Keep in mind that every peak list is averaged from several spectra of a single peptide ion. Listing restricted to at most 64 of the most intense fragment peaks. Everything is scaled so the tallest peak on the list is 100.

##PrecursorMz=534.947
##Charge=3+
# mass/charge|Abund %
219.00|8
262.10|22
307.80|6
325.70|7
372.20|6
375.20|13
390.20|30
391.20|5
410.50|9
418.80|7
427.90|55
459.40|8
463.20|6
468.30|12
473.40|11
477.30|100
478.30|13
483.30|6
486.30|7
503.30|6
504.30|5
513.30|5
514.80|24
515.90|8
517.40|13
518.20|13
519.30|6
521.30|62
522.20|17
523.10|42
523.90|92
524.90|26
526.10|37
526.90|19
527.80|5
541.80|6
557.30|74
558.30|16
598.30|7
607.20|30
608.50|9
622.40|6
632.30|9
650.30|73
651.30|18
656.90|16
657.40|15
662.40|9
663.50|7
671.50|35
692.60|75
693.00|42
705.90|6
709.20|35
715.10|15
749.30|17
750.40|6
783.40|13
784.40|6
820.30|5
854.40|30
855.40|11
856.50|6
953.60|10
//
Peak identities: [(262.10, "y2"), (390.20, "y3"), (521.30, "y4"), (650.30, "y5"), (325.70, "y5++"), (749.30, "y6"), (375.20, "y6++"), (820.30, "y7"), (523.90, "y9++"), (557.30, "b5"), (783.40, "b7"), (854.40, "b8"), (427.90, "b8++"), (953.60, "b9"), (477.30, "b9++"), (541.80, "b10++"), (607.20, "b11++"), (671.50, "b12++"), (372.20, "y3-H2O"), (503.30, "y4-H2O"), (632.30, "y5-H2O"), (514.80, "y9-H2O++"), (418.80, "b8-H2O++"), (468.30, "b9-H2O++"), (598.30, "b11-H2O++"), (662.40, "b12-H2O++"), (705.90, "b13-H2O++"), (715.10, "b13++ or y13-H2O++"), (391.20, "y3 isotope"), (522.20, "y4 isotope"), (558.30, "b5 isotope"), (651.30, "y5 isotope"), (750.40, "y6 isotope"), (784.40, "b7 isotope"), (855.40, "b8 isotope")]
Top candidate: RISTVPEAVEMQSR, secure, 99%
Mods: none; Calculated mass: 1601.8195 Da; Backbone bonds with an ion: 7 of 13; Protein: 2-oxoglutarate dehydrogenase E1 component (sucA, P0AFG3)

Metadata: The origin of the sample is Escherichia coli. Fragmentation technique: CID. MS2 resolution: low (0.5 m/z tolerance).